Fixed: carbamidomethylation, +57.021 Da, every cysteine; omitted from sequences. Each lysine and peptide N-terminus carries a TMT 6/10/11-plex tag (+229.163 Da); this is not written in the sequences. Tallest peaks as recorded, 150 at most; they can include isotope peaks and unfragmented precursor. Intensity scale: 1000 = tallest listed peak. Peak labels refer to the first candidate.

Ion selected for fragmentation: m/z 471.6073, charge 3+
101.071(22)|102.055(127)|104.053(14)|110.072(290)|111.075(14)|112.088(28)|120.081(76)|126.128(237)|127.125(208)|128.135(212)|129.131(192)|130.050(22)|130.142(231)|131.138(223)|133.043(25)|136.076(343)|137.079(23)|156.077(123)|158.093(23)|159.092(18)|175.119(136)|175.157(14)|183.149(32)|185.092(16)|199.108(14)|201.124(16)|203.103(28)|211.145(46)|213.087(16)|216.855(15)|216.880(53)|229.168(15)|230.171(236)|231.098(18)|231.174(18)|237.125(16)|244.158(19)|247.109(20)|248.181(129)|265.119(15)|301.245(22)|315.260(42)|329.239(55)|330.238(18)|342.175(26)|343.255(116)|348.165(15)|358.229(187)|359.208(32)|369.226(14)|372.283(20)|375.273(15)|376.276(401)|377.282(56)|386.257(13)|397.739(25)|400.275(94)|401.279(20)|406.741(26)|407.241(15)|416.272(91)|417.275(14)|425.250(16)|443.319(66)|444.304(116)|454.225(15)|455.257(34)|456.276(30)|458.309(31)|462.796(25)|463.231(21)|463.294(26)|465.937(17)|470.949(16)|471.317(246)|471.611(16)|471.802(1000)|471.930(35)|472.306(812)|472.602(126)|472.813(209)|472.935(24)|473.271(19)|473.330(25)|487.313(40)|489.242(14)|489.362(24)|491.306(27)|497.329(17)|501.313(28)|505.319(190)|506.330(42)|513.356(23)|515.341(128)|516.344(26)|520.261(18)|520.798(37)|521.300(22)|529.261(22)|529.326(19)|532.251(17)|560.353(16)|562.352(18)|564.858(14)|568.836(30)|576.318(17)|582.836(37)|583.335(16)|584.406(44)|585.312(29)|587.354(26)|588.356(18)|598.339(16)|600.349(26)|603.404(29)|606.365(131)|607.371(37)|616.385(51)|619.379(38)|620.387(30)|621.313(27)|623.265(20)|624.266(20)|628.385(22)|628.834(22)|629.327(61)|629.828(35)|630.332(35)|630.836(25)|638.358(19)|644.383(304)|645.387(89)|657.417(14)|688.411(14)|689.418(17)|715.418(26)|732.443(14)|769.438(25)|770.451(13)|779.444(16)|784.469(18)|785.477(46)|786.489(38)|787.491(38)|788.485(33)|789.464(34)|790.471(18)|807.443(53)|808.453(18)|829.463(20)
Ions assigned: 102.055 is imm. E, 126.128 is reporter ion, 127.125 is reporter ion, 128.135 is reporter ion, 129.131 is reporter ion, 130.142 is reporter ion, 131.138 is reporter ion, 136.076 is imm. Y, 137.079 is imm. Y iso1, 230.171 is intact tag, 231.174 is intact tag iso1, 244.158 is y2-H2O²⁺, 301.245 is a1, 329.239 is b1, 376.276 is y1, 377.282 is y1 iso1, 416.272 is b2, 417.275 is b2 iso1, 465.937 is precursor-NH3³⁺, 487.313 is y2-H2O, 497.329 is b3-H2O, 505.319 is y2, 515.341 is b3, 516.344 is b3 iso1, 588.356 is y3-H2O, 606.365 is y3, 607.371 is y3 iso1, 616.385 is a4, 644.383 is b4, 645.387 is b4 iso1, 769.438 is y4, 807.443 is b5, 808.453 is b5 iso1
Proposed peptide: VSVEYTEK
Chance of being right: 99%
Modifications: only the fixed ones | Bonds covered: 7 of 7 | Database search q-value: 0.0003 | Neutral mass: 1411.800 Da

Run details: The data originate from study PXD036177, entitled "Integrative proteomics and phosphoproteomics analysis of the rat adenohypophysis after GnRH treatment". Biological source: Rattus norvegicus. Recorded for this sample: material: adenohypophysis; multiplexed conditions: negative control and GnRH (gonadorelin) treated. The sample was digested using trypsin. Fragmentation was carried out by HCD, with Q Exactive HF as the instrument.